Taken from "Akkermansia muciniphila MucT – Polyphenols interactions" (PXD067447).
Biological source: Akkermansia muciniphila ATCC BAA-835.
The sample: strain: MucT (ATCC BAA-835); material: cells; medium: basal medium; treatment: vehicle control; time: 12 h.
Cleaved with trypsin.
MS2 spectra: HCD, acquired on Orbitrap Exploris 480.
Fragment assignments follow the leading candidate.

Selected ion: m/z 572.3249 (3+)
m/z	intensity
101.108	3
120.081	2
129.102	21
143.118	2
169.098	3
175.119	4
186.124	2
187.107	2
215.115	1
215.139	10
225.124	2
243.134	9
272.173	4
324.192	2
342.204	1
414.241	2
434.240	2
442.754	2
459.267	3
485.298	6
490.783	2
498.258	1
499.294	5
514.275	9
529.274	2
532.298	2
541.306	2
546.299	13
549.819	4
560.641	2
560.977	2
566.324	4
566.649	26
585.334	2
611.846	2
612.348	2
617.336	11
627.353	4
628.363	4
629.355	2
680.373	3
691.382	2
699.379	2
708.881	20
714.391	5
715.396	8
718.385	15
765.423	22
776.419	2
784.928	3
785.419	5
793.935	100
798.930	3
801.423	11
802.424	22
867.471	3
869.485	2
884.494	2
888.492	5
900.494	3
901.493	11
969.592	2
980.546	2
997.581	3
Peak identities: 175.119 = y1; 459.267 = y4; 546.299 = y5; 617.336 = y6; 718.385 = y7; 888.492 = y9; 680.373 = y13++; 708.881 = y14++; 765.423 = y15++; 793.935 = y16++; 186.124 = b2; 414.241 = b8++; 884.494 = b9; 442.754 = b9++; 997.581 = b10; 499.294 = b10++; 549.819 = b11++; 585.334 = b12++; 215.115 = y2-NH3; 529.274 = y5-NH3; 784.928 = y16-H2O++; 785.419 = y16-NH3++; 169.098 = b2-NH3; 867.471 = b9-NH3; 434.240 = b9-NH3++; 980.546 = b10-NH3; 490.783 = b10-NH3++; 541.306 = b11-NH3++; 101.108 = a1; 969.592 = a10; 566.324 = p-H2O+++; 566.649 = p-NH3+++; 215.139 = int(IT)
Sequence: KGLGSRVEGITASNLGR (confidence 0.99)
Formula: C71H127N25O24; Monoisotopic mass: 1713.9486 Da; Error: +2.5 ppm; Share of listed intensity explained: 66%; Bond coverage: 11 of 16; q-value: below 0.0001; From protein: Uncharacterized protein (Amuc_0464, B2UNJ0); Organism: Akkermansia muciniphila; Residues whose order the peaks leave open: S5-E8, N14-G16
Likely interfering peptide: ELVSSIGNAPR (2+, m/z 571.81): 243.134 = b2; 272.173 = y2; 342.204 = b3; 514.275 = y5; 627.353 = y6; 629.355 = b6; 714.391 = y7; 801.423 = y8; 900.494 = y9